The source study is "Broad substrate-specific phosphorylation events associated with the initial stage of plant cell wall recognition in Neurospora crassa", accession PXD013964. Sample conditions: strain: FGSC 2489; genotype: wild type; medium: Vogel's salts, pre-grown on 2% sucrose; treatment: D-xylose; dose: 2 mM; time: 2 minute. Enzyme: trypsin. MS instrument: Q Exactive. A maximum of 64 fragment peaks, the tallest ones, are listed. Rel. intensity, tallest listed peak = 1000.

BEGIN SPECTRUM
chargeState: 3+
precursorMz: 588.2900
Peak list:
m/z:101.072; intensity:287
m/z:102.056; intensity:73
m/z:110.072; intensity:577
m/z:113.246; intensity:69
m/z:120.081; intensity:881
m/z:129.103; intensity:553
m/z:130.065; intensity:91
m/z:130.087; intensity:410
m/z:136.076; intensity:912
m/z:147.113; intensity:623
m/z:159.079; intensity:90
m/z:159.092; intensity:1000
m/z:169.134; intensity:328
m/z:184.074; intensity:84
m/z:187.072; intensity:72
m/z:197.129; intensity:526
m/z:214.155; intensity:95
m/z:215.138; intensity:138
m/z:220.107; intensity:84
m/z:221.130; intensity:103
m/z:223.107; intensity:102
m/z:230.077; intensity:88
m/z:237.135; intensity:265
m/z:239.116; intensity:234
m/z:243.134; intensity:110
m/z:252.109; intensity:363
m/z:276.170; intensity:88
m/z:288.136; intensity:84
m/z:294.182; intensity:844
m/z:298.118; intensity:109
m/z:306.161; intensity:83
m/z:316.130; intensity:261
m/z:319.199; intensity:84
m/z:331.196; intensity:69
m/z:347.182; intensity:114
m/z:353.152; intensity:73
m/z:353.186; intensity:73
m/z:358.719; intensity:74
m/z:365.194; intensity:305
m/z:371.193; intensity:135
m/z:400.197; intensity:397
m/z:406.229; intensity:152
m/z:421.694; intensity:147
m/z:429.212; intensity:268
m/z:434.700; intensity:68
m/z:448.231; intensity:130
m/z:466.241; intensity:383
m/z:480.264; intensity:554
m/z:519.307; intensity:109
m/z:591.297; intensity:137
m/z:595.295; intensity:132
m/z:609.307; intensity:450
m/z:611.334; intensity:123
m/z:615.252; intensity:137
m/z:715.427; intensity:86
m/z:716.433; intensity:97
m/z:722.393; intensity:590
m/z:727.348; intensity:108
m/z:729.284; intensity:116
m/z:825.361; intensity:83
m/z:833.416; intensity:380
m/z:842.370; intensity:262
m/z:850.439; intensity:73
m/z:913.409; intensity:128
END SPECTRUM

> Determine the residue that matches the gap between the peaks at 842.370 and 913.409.
Here the gap is 71.039, a match for alanine (A) with its residue mass of 71.037.

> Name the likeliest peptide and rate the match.
LNHTFNDAQIEWFK
Certainty: very strong

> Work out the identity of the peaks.
immonium Q at 101.072 | immonium E at 102.056 | immonium H at 110.072 | immonium F at 120.081 | y1-H2O at 129.103 | y1-NH3 at 130.087 | y1 at 147.113 | immonium W at 159.092 | internal DA at 187.072 | internal IE-CO at 215.138 | internal ND at 230.077 | internal HT at 239.116 | internal IE at 243.134 | internal NH at 252.109 | y2-H2O at 276.170 | internal EW-CO at 288.136 | y2 at 294.182 | internal EW-H2O at 298.118 | internal EW at 316.130 | b3-H2O at 347.182 | y5-NH3^2 at 353.186 | b3 at 365.194 | internal QIE at 371.193 | b7^2 at 421.694 | internal IEW at 429.212 | b4-H2O at 448.231 | b4 at 466.241 | y3 at 480.264 | y4-H2O at 591.297 | b5-H2O at 595.295 | y4 at 609.307 | y5 at 722.393 | b6 at 727.348 | b7-NH3 at 825.361 | y6-NH3 at 833.416 | b7 at 842.370 | y6 at 850.439 | b8 at 913.409

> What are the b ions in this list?
b3, b4, b6, b7 and b8.

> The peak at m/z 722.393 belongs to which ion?
m/z 722.393 is y5: the last 5 residues (IEWFK), charge 1+.

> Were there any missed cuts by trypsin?
No site was missed.

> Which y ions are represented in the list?
y1, y2, y3, y4, y5 and y6.